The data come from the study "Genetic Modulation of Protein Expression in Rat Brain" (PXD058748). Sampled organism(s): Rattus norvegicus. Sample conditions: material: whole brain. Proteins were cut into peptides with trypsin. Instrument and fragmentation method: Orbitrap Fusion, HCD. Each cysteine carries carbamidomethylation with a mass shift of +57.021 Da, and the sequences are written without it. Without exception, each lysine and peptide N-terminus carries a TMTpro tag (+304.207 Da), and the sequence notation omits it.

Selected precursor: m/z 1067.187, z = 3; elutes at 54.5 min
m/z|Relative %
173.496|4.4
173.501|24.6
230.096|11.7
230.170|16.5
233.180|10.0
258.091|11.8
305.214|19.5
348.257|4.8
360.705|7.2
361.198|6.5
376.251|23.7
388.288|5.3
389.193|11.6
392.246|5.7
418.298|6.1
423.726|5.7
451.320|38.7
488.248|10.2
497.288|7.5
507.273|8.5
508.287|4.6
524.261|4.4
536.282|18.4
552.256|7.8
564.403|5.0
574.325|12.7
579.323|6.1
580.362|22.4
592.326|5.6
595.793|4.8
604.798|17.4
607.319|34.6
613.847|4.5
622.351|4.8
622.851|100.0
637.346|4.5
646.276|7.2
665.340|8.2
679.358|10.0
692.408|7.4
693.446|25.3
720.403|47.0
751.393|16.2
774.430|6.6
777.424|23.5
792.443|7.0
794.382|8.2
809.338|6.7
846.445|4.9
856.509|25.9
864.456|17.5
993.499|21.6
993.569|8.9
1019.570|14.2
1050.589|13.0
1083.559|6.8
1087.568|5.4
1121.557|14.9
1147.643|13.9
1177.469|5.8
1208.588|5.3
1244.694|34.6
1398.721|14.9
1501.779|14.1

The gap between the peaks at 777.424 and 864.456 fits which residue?
A gap of 87.032 fits serine (S), residue mass 87.032.

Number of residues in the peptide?
Number of residues: 24.

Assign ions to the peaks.
mz,ion
451.32,y1
580.36,y2
693.45,y3
856.51,y4
993.57,y5
497.29,y5(2+)
1050.59,y6
1147.64,y7
574.33,y7(2+)
1244.69,y8
622.85,y8(2+)
1501.78,y10
751.39,y10(2+)
376.25,b1
536.28,b2
607.32,b3
720.40,b4
777.42,b5
864.46,b6
993.50,b7
1121.56,b8
1208.59,b9
613.85,y8-H2O(2+)
846.45,b6-H2O
348.26,a1
508.29,a2
579.32,a3
692.41,a4
230.10,internal-PC-CO
258.09,internal-PC
389.19,internal-PPGH
552.26,internal-PPGHY
646.28,internal-PCPPGH
665.34,internal-PPGHYI
305.21,tag ion

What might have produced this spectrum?
ACALGSEQSGSSCVPCPPGHYIEK [0.99]

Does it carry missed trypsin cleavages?
Zero missed sites.

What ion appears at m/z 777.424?
The peak at m/z 777.424 is assigned to b5, which represents the first 5 residues (ACALG), charge 1+.